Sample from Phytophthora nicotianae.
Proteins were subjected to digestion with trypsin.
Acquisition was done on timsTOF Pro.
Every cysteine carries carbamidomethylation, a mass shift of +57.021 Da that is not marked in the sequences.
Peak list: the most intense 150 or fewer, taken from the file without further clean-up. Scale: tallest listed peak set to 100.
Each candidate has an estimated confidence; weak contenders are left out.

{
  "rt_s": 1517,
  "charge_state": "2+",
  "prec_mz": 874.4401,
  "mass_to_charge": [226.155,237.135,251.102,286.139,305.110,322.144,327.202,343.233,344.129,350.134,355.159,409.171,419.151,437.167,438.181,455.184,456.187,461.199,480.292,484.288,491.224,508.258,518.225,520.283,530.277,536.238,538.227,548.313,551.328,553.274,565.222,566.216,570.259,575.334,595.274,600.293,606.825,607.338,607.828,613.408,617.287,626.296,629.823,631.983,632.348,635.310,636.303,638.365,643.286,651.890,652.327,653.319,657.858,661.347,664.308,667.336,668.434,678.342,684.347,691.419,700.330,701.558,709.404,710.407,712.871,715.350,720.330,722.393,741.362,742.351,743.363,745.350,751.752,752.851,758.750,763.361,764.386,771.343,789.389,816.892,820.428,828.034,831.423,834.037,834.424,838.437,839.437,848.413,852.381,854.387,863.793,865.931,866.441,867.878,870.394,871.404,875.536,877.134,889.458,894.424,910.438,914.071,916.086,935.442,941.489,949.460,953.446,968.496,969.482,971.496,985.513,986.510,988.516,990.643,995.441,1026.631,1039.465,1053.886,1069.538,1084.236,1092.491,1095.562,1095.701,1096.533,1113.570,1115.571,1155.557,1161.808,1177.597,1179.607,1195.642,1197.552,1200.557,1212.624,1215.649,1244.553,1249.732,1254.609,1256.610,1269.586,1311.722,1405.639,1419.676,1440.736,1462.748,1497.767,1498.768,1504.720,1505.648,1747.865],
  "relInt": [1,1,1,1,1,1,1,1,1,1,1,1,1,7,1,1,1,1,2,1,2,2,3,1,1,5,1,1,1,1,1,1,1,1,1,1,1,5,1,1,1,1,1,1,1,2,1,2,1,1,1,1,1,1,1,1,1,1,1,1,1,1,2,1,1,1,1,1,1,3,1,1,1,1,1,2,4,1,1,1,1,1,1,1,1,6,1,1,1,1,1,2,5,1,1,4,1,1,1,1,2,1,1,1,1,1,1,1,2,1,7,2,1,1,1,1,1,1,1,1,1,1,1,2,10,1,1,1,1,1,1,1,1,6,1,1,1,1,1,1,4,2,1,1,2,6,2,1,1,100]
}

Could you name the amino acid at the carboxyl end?
The residue is lysine (K).

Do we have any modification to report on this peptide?
The answer is no.

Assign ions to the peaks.
mz,ion
343.23,y3 +VPK
480.29,y4 +H
551.33,y5 +A
638.37,y6 +S
709.40,y7 +A
838.44,y8 +E
985.51,y9 +F
1113.57,y10 +Q
1212.62,y11 +V
606.83,y11²⁺
1311.72,y12 +V
1440.74,y13 +E
1497.77,y14 +G
251.10,b2 +SY
437.17,b4 +GE
536.24,b5 +V
635.31,b6 +V
763.36,b7 +Q
910.44,b8 +F
1039.47,b9 +E
1197.55,b11 +AS
1405.64,b13 +AH
1504.72,b14 +V
752.85,b14²⁺
226.16,y2-H2O
820.43,y8-H2O
968.50,y9-NH3
1095.56,y10-H2O
1096.53,y10-NH3
419.15,b4-H2O
518.23,b5-H2O
617.29,b6-H2O
745.35,b7-H2O
1092.49,b10-H2O
409.17,a4
865.93,precursor-NH3²⁺
1747.87,precursor
286.14,internal-GEV
327.20,internal-VVQ
350.13,internal-YGE
710.41,y7 isotope
839.44,y8 isotope
986.51,y9 isotope
1498.77,y14 isotope

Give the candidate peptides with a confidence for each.
  SYGEVVQFEASAHVPK [0.99]

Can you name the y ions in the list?
y3, y4, y5, y6, y7, y8, y9, y10, y11, y12, y13 and y14.

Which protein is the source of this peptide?
Uncharacterized protein (AM587_10009986, A0A0W8BX09), residues 210 to 225; number of other genes with the same peptide: 1.

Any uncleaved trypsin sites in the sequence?
Zero missed sites.